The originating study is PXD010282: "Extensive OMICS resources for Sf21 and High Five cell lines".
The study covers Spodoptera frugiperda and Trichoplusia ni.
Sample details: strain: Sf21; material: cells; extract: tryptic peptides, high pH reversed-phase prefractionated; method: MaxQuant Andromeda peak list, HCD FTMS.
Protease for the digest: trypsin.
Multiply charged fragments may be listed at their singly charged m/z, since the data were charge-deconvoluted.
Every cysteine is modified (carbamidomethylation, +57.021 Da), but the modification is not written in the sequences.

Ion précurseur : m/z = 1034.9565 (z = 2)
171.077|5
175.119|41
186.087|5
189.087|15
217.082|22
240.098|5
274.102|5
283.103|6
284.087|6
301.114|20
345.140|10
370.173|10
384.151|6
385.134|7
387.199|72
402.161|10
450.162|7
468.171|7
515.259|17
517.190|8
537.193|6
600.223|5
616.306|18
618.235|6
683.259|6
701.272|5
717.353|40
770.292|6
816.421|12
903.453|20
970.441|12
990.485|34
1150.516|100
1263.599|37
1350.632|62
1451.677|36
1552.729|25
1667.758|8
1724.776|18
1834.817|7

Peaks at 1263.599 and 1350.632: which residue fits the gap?
Peak-to-peak difference 87.033; matches serine (S), residue mass 87.032.

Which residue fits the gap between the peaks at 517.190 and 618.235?
gap=101.045; residue=threonine (T); residue mass=101.048

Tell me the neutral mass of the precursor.
2067.898 Da, obtained as 2 × (m/z − 1.00728).

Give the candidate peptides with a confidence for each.
#1 SEQGDTTSICSSVTTQPDR - 0.99

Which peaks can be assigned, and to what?
y1+ (175.12), y3+ (387.20), y4+ (515.26), y5+ (616.31), y6+ (717.35), y7+ (816.42), y8+ (903.45), y9+ (990.49), y10+ (1150.52), y11+ (1263.60), y12+ (1350.63), y13+ (1451.68), y14+ (1552.73), y15+ (1667.76), y16+ (1724.78), b2+ (217.08), b3+ (345.14), b4+ (402.16), b5+ (517.19), b6+ (618.24), y3-NH3+ (370.17), y17-H2O+ (1834.82), b4-H2O+ (384.15), b4-NH3+ (385.13), b6-H2O+ (600.22), b7-H2O+ (701.27), a2+ (189.09), internal QG (186.09), internal GDT (274.10), internal QGD (301.11)

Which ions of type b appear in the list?
b2, b3, b4, b5 and b6.